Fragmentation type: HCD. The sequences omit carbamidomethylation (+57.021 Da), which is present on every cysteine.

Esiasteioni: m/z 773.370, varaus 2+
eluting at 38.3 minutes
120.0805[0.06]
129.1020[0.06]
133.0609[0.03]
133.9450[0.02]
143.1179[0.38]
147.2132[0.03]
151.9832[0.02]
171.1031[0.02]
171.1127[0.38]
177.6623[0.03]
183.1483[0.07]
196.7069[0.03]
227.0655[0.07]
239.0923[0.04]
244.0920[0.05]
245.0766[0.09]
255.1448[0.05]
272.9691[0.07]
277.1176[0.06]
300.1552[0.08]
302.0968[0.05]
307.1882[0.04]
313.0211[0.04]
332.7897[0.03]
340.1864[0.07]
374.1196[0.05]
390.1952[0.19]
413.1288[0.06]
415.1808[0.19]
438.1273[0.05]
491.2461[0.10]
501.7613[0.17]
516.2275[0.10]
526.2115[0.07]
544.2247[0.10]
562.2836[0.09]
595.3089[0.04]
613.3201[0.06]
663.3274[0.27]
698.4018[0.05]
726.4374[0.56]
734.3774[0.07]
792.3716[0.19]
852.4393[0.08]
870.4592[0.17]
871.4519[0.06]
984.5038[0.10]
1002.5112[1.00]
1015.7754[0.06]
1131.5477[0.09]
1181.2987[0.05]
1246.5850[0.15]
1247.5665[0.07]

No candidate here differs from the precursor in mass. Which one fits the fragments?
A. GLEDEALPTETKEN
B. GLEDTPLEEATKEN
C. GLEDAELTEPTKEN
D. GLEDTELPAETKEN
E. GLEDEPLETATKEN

(E)
Matched b and y ions by option: 11 for A, 10 for B, 8 for C, 9 for D and 14 for E.

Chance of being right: 0.99
Peak identities: 133.0609 y1, 143.1179 a2, 171.1127 b2, 244.0920 y2-H2O, 245.0766 y2-NH3, 300.1552 b3, 340.1864 internal EPL, 374.1196 internal EDE, 390.1952 y3, 415.1808 b4, 491.2461 y4, 501.7613 y9²⁺, 516.2275 a5, 526.2115 b5-H2O, 544.2247 b5, 562.2836 y5, 613.3201 internal PLETAT, 663.3274 y6, 792.3716 y7, 984.5038 y9-H2O, 1002.5112 y9, 1131.5477 y10, 1246.5850 y11